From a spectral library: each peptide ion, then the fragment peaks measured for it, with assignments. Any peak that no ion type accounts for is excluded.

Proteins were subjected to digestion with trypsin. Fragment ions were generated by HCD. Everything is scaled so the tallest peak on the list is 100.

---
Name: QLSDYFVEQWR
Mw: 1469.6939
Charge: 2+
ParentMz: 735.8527
mz_values: [101.071, 102.055, 120.081, 136.076, 158.092, 159.092, 175.119, 201.124, 203.066, 214.155, 224.140, 225.123, 229.118, 242.150, 258.108, 311.171, 312.155, 329.183, 344.171, 361.201, 366.130, 426.200, 427.180, 444.212, 489.257, 513.200, 589.262, 590.245, 618.300, 717.367, 726.849, 864.436, 1027.500, 1142.526, 1211.539, 1229.557, 1342.639]
intensity_values: [18, 12, 25, 33, 4, 9, 22, 19, 10, 54, 16, 12, 15, 16, 4, 6, 8, 5, 4, 4, 8, 23, 23, 6, 25, 4, 5, 4, 39, 52, 19, 71, 49, 25, 5, 100, 11]
annotation: ["a1", "Imm-E", "Imm-F", "Imm-Y", "y1-NH3", "Imm-W", "y1", "internal LS", "internal SD", "a2", "b2-H2O", "b2-NH3", "internal VE", "b2", "internal EQ", "b3-H2O", "b3-NH3", "b3", "y2-NH3", "y2", "internal SDY", "b4-H2O", "b4-NH3", "b4", "y3", "internal SDYF", "b5-H2O", "b5-NH3", "y4", "y5", "parent-H2O++", "y6", "y7", "y8", "y9-H2O", "y9", "y10"]
How sure: near certain, 99%

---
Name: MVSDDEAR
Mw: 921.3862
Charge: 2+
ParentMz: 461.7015
mz_values: [104.053, 112.087, 158.092, 175.119, 203.121, 231.116, 246.156, 318.092, 375.198, 490.227, 605.255, 675.265, 692.285, 773.339, 791.355]
intensity_values: [38, 5, 4, 25, 100, 11, 18, 4, 19, 25, 5, 3, 98, 5, 26]
annotation: ["Imm-M", "Imm-R-NH3", "y1-NH3", "y1", "a2", "b2", "y2", "internal SDD", "y3", "y4", "y5", "y6-NH3", "y6", "y7-H2O", "y7"]
How sure: near certain, 99%

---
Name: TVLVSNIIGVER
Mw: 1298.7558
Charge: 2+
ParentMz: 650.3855
mz_values: [102.055, 112.087, 129.102, 157.097, 158.093, 159.113, 173.128, 175.119, 183.113, 185.165, 187.108, 201.123, 202.082, 213.160, 228.135, 282.182, 286.140, 287.135, 296.197, 300.192, 301.150, 304.163, 314.208, 315.167, 385.281, 403.231, 413.275, 414.235, 428.250, 443.225, 460.252, 482.297, 556.307, 573.335, 596.339, 686.419, 783.440, 800.463, 869.483, 870.475, 887.494, 968.549, 969.545, 986.563, 1081.630, 1082.622, 1099.647]
intensity_values: [2, 1, 6, 1, 1, 1, 100, 16, 1, 21, 2, 84, 5, 10, 1, 3, 1, 2, 3, 3, 2, 4, 32, 5, 1, 2, 2, 4, 2, 2, 19, 2, 2, 27, 1, 9, 1, 18, 2, 3, 87, 1, 2, 47, 1, 3, 48]
annotation: ["Imm-E", "Imm-R-NH3", "internal GV-CO", "internal GV", "y1-NH3", "internal VS-CO", "a2", "y1", "b2-H2O", "internal VL-CO", "internal VS", "b2", "internal SN", "internal VL", "internal NI", "internal LVS-H2O", "internal GVE", "y2-NH3", "b3-H2O", "internal LVS", "internal VSN", "y2", "b3", "internal SNI", "a4", "y3", "b4", "internal LVSN", "internal SNII", "y4-NH3", "y4", "b5-H2O", "y5-NH3", "y5", "b6-H2O", "y6", "y7-NH3", "y7", "y8-H2O", "y8-NH3", "y8", "y9-H2O", "y9-NH3", "y9", "y10-H2O", "y10-NH3", "y10"]
How sure: near certain, 99%

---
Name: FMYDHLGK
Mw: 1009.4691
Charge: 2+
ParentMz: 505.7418
mz_values: [104.053, 110.071, 120.081, 129.102, 130.086, 136.076, 147.113, 186.124, 187.108, 204.134, 223.155, 225.098, 251.121, 251.148, 253.093, 279.116, 308.172, 317.218, 366.177, 366.687, 416.157, 423.199, 432.208, 436.267, 454.277, 529.240, 547.197, 569.304, 666.270, 694.266, 714.357, 732.368, 845.397, 863.409]
intensity_values: [8, 15, 100, 7, 4, 11, 6, 2, 30, 9, 4, 2, 54, 9, 6, 5, 1, 9, 5, 2, 34, 2, 3, 2, 15, 12, 7, 10, 2, 1, 5, 41, 2, 19]
annotation: ["Imm-M", "Imm-H", "Imm-F", "y1-H2O", "y1-NH3", "Imm-Y", "y1", "y2-H2O", "y2-NH3", "y2", "internal HL-CO", "internal DH-CO", "a2", "internal HL", "internal DH", "b2", "internal HLG", "y3", "internal DHL", "y6++", "internal YDH", "y7-H2O++", "y7++", "y4-H2O", "y4", "internal YDHL", "internal MYDH", "y5", "a5", "b5", "y6-H2O", "y6", "y7-H2O", "y7"]
How sure: near certain, 99%

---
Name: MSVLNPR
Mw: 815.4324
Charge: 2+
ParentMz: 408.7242
mz_values: [104.053, 112.087, 158.093, 159.113, 175.119, 187.108, 191.085, 201.069, 219.080, 255.145, 272.172, 300.138, 369.188, 386.215, 499.299, 598.368, 667.389, 685.400]
intensity_values: [60, 3, 3, 8, 11, 6, 19, 10, 11, 20, 13, 8, 7, 16, 55, 38, 5, 100]
annotation: ["Imm-M", "Imm-R-NH3", "y1-NH3", "internal SV-CO", "y1", "internal SV", "a2", "b2-H2O", "b2", "y2-NH3", "y2", "b3-H2O", "y3-NH3", "y3", "y4", "y5", "y6-H2O", "y6"]
How sure: near certain, 99%

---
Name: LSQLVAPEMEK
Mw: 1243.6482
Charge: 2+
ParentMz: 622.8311
mz_values: [101.071, 102.055, 129.102, 130.086, 147.113, 173.129, 183.113, 201.124, 258.145, 276.156, 298.140, 311.172, 329.182, 407.196, 429.181, 442.266, 487.186, 513.769, 536.239, 615.282, 633.292, 704.329, 803.398, 916.482, 1027.517, 1131.575]
intensity_values: [65, 19, 15, 14, 28, 13, 7, 12, 6, 9, 7, 27, 30, 23, 4, 8, 15, 14, 5, 7, 100, 77, 55, 35, 8, 7]
annotation: ["Imm-Q", "Imm-E", "y1-H2O", "y1-NH3", "y1", "a2", "b2-H2O", "b2", "y2-H2O", "y2", "internal APE", "b3-H2O", "b3", "y3", "internal APEM", "b4", "internal PEME", "y9-H2O++", "y4", "y5-H2O", "y5", "y6", "y7", "y8", "y9-NH3", "y10"]
How sure: near certain, 99%